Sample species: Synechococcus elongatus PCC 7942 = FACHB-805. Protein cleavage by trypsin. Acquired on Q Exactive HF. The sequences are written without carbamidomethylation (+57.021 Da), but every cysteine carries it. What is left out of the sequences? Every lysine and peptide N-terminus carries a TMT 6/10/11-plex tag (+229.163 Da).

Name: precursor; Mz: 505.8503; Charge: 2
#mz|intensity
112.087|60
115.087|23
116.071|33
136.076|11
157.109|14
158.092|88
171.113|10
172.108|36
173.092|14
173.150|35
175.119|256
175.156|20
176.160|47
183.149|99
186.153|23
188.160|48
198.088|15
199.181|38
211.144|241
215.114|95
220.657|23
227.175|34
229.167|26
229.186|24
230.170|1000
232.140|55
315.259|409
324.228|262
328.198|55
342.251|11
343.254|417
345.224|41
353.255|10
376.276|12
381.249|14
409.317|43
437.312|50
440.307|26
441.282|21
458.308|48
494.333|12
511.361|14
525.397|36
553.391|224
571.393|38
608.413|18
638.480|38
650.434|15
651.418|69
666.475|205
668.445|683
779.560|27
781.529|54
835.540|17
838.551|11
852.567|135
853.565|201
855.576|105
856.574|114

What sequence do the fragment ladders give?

Since the precursor at m/z 505.8503 has charge 2+, its neutral mass is 1009.686 Da.

Take water plus a proton (19.018) as the start and read the y series from the C-terminus:
y1 175.119: +156.101 = R
y2 232.140: +57.021 = G
y3 345.224: +113.084 = L/I
y4 458.308: +113.084 = L/I
y5 571.393: +113.085 = L/I
y6 668.445: +97.052 = P
The whole peptide (MH+) lies 342.25 above the last y ion, matching L/I with the terminal +229.16

Beginning at a proton (1.007), read the b ions from the N-terminus:
b1 343.254: +342.247 = L/I with the terminal +229.16
b2 440.307: +97.053 = P
b3 553.391: +113.084 = L/I
b4 666.475: +113.084 = L/I
b5 779.560: +113.085 = L/I
Between the last b ion and the whole peptide (MH+ - H2O): 213.12 = a gap consistent with G + R, or N + V

The matched sequence, IPLLIGR, has a theoretical mass of 1009.685 Da. The steps do not tell L from I, so the letters chosen there are not shown by the ladders.

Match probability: 99%
Peaks accounted for: immonium R-NH3 at 112.087, y1-H2O at 157.109, y1-NH3 at 158.092, internal IG at 171.113, y1 at 175.119, internal PL-CO at 183.149, internal LL-CO at 199.181, internal PL at 211.144, y2-NH3 at 215.114, internal LL at 227.175, cleaved tag at 230.170, y2 at 232.140, a1 at 315.259, internal PLL at 324.228, y3-NH3 at 328.198, b1 at 343.254, y3 at 345.224, internal PLLI at 437.312, b2 at 440.307, y4-NH3 at 441.282, y4 at 458.308, internal PLLIG at 494.333, a3 at 525.397, b3 at 553.391, y5 at 571.393, a4 at 638.480, y6-NH3 at 651.418, b4 at 666.475, y6 at 668.445, b5 at 779.560